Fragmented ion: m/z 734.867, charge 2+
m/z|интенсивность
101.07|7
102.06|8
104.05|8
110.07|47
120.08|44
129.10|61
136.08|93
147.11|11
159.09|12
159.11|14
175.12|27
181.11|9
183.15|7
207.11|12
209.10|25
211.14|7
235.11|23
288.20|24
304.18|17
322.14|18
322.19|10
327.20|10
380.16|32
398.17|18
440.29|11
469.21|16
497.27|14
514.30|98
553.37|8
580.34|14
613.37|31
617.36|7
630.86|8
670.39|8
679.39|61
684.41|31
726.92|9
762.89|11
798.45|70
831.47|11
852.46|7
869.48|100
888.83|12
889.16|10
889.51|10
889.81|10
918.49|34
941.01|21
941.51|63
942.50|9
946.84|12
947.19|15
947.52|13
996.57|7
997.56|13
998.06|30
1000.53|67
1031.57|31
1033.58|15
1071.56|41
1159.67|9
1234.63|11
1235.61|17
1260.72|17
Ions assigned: y1+ +R = 175.12; y2+ +I = 288.20; y4+ +PE = 514.30; y5+ +V = 613.37; y6+ +A = 684.41; y7+ +N = 798.45; y8+ +A = 869.48; y9+ +M = 1000.53; y10+ +A = 1071.56; y11+ +Y = 1234.63; b2+ +FS = 235.11; b3+ +Y = 398.17; b4+ +A = 469.21; y4-NH3+ = 497.27; y8-NH3+ = 852.46; b3-H2O+ = 380.16; a2+ = 207.11; int(SYA) = 322.14; Imm-E = 102.06; Imm-M = 104.05; Imm-F = 120.08; Imm-Y = 136.08
Best candidate: FSYAMANAVPEIR
Estimated probability: 99%
Mods: none
Monoisotopic mass: 1467.7180 Da
Share of listed intensity explained: 52%

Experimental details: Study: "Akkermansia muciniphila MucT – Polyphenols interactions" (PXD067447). Organism of origin: Akkermansia muciniphila ATCC BAA-835. Conditions of this sample: strain: MucT (ATCC BAA-835); material: cells; medium: basal medium; treatment: vehicle control; time: 21 h. Protein digestion was performed with trypsin. MS instrument: Orbitrap Exploris 480 | fragmentation: HCD.